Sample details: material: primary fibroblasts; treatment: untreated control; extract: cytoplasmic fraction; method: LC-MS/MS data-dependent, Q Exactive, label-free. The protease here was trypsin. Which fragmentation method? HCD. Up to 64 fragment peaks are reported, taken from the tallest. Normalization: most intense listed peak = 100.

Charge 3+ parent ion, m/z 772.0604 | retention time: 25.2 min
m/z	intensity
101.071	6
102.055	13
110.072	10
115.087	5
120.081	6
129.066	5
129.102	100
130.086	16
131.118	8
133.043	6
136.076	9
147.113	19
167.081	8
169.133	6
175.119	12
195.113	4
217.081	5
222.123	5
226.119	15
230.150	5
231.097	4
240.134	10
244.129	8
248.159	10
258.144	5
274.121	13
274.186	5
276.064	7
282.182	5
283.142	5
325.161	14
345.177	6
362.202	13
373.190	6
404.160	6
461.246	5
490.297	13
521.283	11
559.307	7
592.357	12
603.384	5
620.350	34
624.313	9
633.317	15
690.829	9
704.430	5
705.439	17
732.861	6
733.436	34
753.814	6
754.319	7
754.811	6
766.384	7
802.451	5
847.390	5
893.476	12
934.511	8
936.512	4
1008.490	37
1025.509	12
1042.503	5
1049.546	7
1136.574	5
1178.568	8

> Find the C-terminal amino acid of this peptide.
K (lysine).

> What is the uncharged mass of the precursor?
2313.159 Da. Working: subtract the proton mass 1.00728 from the m/z, then multiply by 3.

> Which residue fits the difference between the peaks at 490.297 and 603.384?
That is a gap of 113.087, so it matches leucine or isoleucine (L/I) (residue mass 113.084).

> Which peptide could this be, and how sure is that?
[-17.0265]-QGRPVVIC[+57.0215]DKEDTETIKNTK
Reliability: confident

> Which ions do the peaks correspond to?
147.113  y1
248.159  y2
362.202  y3
490.297  y4
603.384  y5
704.430  y6
934.511  y8
1049.546  y9
325.161  b3
521.283  b5
620.350  b6
733.436  b7
1008.490  b9
1136.574  b10
633.317  b11++
690.829  b12++
129.102  y1-H2O
130.086  y1-NH3
230.150  y2-H2O
345.177  y3-NH3
624.313  b11-H2O++
847.390  b15-H2O++
1025.509  b18-NH3++
592.357  a6
705.439  a7
766.384  prec-NH3+++
217.081  int. DT
231.097  int. TE
240.134  int. KE-H2O
244.129  int. DK
258.144  int. KE
274.121  int. IC[+57.0215]
276.064  int. C[+57.0215]D
373.190  int. VIC[+57.0215]
404.160  int. C[+57.0215]DK
101.071  imm. Q
102.055  imm. E
133.043  imm. C(cam)

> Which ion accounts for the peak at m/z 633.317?
It is b11++ at m/z 633.317: the first 11 residues (QGRPVVICDKE), charge 2+.

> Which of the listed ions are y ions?
y1, y2, y3, y4, y5, y6, y8 and y9.

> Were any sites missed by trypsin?
Cleavage did not occur after K10 and K17; the total is 2.

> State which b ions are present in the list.
b3, b5, b6, b7, b9, b10, b11 and b12.